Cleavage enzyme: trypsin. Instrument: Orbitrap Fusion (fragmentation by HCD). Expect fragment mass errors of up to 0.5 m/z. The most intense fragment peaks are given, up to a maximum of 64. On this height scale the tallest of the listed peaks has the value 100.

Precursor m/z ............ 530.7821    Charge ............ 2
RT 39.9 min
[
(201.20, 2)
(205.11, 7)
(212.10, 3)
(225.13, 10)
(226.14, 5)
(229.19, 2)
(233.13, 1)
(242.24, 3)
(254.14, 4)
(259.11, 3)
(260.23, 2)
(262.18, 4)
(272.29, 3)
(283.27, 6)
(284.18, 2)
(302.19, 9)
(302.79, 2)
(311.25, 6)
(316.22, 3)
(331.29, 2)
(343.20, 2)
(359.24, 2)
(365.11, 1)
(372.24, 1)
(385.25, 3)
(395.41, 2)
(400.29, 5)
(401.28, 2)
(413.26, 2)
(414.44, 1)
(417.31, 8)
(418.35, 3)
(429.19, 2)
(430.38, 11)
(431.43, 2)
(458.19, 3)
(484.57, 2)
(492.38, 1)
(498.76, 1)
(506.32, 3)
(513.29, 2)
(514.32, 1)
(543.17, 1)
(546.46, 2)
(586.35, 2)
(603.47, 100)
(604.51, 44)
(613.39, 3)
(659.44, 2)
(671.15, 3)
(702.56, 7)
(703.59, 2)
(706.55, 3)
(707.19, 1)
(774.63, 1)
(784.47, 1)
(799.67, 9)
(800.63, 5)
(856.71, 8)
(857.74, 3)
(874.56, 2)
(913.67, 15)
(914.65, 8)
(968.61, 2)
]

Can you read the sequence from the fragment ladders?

Neutral mass 1059.550 Da (precursor m/z 530.7821, 2+).

y series from the C-terminal end, starting value H2O + H+ (19.018):
y? 506.32: +487.30 = a gap (residues unknown)
y? 603.47: +97.15 = P
y? 702.56: +99.09 = V
y? 799.67: +97.11 = P
y? 856.71: +57.04 = G
y? 913.67: +56.96 = G
Last y ion to MH+: 146.89 = F

Starting from a proton (1.007), the b series reads from the N-terminus:
b2 205.11: +204.10 = tentatively C + T, or F + G, or G + M(+15.99), order unknown
b3 262.18: +57.07 = G
b4 359.24: +97.06 = P
b? 874.56: +515.32 = a gap (residues unknown)
Subtracting water and the last b ion from MH+: 167.99 = tentatively A + P, order unknown

Joining the ladders at b 874.56 and y 506.32: 319.32 = tentatively R + Y, order unknown

These steps get as far as FGGPVP(319.32 Da)(167.99 Da), leaving the gaps open.

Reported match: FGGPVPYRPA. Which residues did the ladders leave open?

YR accounts for the 319.32 gap (calc. 319.164).
PA accounts for the 167.99 gap (calc. 168.090).
Calculated mass 1059.550 Da; observed 1059.550 Da.

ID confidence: 99%
Peak assignments: b2 at 205.11, b3 at 262.18, y5 2+ at 302.19, b4 at 359.24, a5 at 430.38, y4 at 506.32, y5-NH3 at 586.35, y5 at 603.47, y5 M+1 at 604.51, y6 at 702.56, y6 M+1 at 703.59, y7 at 799.67, y7 M+1 at 800.63, y8 at 856.71, y8 M+1 at 857.74, b8 at 874.56, y9 at 913.67, y9 M+1 at 914.65